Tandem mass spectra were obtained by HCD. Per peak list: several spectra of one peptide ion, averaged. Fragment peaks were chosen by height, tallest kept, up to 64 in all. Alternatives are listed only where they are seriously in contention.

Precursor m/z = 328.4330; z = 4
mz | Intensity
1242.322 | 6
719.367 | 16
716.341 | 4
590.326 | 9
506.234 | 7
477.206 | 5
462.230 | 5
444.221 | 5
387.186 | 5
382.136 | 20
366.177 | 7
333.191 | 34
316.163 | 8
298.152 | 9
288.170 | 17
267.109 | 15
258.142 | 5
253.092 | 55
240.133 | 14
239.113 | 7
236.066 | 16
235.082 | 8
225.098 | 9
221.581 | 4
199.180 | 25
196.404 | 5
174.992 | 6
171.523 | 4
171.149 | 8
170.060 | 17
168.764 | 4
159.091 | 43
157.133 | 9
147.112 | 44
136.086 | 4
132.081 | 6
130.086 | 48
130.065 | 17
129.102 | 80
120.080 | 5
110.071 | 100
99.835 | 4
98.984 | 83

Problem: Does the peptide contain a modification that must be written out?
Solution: None to report.

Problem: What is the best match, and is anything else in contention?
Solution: IILDHEKEWK
Conf.: confident, 99%
Other possibilities: -

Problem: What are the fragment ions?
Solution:
- 110.071: imm(H)
- 129.102: y(1)-H2O
- 130.086: y(1)-NH3
- 147.112: y(1)
- 159.091: imm(W)
- 199.180: a(2)
- 225.098: internal DH-CO
- 239.113: internal HE-CO
- 240.133: internal EK-H2O
- 253.092: internal DH
- 258.142: internal EK
- 267.109: internal HE
- 316.163: y(2)-NH3
- 333.191: y(2)
- 366.177: internal LDH
- 382.136: internal DHE
- 387.186: internal EKE
- 444.221: y(3)-H2O
- 462.230: y(3)
- 590.326: y(4)
- 719.367: y(5)